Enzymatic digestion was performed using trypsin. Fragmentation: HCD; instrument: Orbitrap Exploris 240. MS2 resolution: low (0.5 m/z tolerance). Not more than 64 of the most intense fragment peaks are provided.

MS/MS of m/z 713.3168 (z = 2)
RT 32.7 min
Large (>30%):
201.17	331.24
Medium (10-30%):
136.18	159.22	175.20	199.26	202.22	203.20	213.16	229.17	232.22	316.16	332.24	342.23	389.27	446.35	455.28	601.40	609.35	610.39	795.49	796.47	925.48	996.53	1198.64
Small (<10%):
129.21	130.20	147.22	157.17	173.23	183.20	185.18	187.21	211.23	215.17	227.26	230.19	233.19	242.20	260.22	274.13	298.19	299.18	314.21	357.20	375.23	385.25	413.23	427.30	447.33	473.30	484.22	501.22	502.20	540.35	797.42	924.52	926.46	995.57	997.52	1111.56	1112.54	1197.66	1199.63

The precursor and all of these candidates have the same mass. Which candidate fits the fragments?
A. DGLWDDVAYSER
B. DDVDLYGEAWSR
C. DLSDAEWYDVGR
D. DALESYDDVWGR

Pick C, DLSDAEWYDVGR.

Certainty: very strong, 99%
Annotation: 175.20 -> y1, 232.22 -> y2, 331.24 -> y3, 446.35 -> y4, 609.35 -> y5, 795.49 -> y6, 924.52 -> y7, 995.57 -> y8, 1197.66 -> y10, 229.17 -> b2, 316.16 -> b3, 157.17 -> y1-H2O, 215.17 -> y2-NH3, 314.21 -> y3-NH3, 389.27 -> y6-H2O++, 211.23 -> b2-H2O, 298.19 -> b3-H2O, 299.18 -> b3-NH3, 413.23 -> b4-H2O, 484.22 -> b5-H2O, 201.17 -> a2, 136.18 -> Imm-Y, 159.22 -> Imm-W